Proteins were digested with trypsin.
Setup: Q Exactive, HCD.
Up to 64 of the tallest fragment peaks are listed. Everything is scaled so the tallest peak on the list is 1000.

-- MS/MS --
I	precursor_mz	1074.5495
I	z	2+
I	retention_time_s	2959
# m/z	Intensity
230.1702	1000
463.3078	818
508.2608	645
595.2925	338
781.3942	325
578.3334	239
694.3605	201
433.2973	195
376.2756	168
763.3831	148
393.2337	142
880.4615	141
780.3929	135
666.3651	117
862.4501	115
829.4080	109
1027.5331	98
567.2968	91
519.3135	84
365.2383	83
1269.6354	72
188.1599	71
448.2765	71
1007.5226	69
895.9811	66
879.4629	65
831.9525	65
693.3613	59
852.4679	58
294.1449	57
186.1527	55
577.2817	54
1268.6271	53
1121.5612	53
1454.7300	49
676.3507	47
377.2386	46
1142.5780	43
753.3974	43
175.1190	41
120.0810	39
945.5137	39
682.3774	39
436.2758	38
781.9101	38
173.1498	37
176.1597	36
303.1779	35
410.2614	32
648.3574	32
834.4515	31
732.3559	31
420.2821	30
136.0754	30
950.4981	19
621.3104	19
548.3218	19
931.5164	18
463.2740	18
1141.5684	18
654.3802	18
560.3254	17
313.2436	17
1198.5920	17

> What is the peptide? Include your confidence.
[TMT6plex]-YDSVSVFNGAVSDDSK[TMT6plex]
Match confidence: almost certain

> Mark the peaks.
376.2756 [y1]; 463.3078 [y2]; 578.3334 [y3]; 693.3613 [y4]; 780.3929 [y5]; 879.4629 [y6]; 950.4981 [y7]; 1007.5226 [y8]; 1121.5612 [y9]; 1268.6271 [y10]; 1454.7300 [y12]; 393.2337 [b1]; 508.2608 [b2]; 595.2925 [b3]; 694.3605 [b4]; 781.3942 [b5]; 880.4615 [b6]; 1027.5331 [b7]; 1141.5684 [b8]; 1198.5920 [b9]; 1269.6354 [b10]; 560.3254 [y3-18]; 577.2817 [b3-18]; 676.3507 [b4-18]; 763.3831 [b5-18]; 862.4501 [b6-18]; 365.2383 [a1]; 567.2968 [a3]; 666.3651 [a4]; 753.3974 [a5]; 852.4679 [a6]; 120.0810 [immonium F]; 136.0754 [immonium Y]; 230.1702 [tag ion]

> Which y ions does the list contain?
y1, y2, y3, y4, y5, y6, y7, y8, y9, y10 and y12.

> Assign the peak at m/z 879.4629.
You are looking at y6 at m/z 879.4629, which corresponds to the last 6 residues (VSDDSK), charge 1+.